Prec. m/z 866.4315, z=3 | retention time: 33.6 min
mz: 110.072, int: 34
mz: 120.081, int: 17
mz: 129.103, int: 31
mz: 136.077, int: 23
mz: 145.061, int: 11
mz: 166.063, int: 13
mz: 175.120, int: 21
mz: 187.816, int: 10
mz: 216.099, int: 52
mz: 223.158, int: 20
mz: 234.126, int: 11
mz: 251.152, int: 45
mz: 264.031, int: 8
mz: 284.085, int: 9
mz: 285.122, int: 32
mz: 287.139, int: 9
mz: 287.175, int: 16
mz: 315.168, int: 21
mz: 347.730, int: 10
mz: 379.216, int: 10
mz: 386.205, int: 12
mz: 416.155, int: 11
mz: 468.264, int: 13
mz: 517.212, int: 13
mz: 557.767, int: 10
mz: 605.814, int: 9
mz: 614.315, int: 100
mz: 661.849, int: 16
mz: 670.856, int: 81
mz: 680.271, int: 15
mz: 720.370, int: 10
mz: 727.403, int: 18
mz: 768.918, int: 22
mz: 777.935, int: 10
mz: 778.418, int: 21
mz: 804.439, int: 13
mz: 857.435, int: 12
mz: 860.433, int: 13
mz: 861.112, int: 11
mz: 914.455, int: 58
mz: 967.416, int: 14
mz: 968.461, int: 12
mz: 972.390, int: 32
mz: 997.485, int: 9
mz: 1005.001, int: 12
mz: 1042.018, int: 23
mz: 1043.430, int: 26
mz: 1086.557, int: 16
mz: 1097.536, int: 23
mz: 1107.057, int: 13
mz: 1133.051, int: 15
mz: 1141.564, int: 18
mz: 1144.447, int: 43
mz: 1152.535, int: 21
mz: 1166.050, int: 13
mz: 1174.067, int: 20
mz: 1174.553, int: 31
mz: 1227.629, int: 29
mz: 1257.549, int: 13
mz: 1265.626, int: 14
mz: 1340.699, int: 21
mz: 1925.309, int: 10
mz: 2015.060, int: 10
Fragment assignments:
y2 285.122
y3 416.155
y4 517.212
y5 680.271
y7 972.390
y8 1043.430
y9 1144.447
y10 1257.549
y19 2+ 1174.067
b2 251.152
b3 379.216
b8 2+ 468.264
b10 1227.629
b10 2+ 614.315
b11 1340.699
b11 2+ 670.856
b12 2+ 727.403
b13 2+ 777.935
b11-H2O 2+ 661.849
b13-H2O 2+ 768.918
b14-H2O 2+ 804.439
a2 223.158
precursor-H2O 3+ 860.433
imm(H) 110.072
imm(Y) 136.077
Peptide call: LHQALRTDYELLTAYEYTMHE
Certainty: 90%
Elemental formula: C116H173N29O37S
Calculated mass: 2596.2268 Da
Mass error: +17.7 ppm
Bonds covered: 12 of 20
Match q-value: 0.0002
Protein: GAF domain-containing protein (C3Y92_13180, A0A4P6HLR5)
Residues: 166-186
Precursor neutral mass: 2596.273 Da

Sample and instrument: Sample details: material: cells; genotype: wild type; treatment: electron donor: ethanol; dose: 20 mM; medium: sulfate basal medium with cobalt and vitamin B12; time: mid-exponential phase. Enzymatic digestion was performed using trypsin. Measured on Orbitrap Exploris 480 (HCD).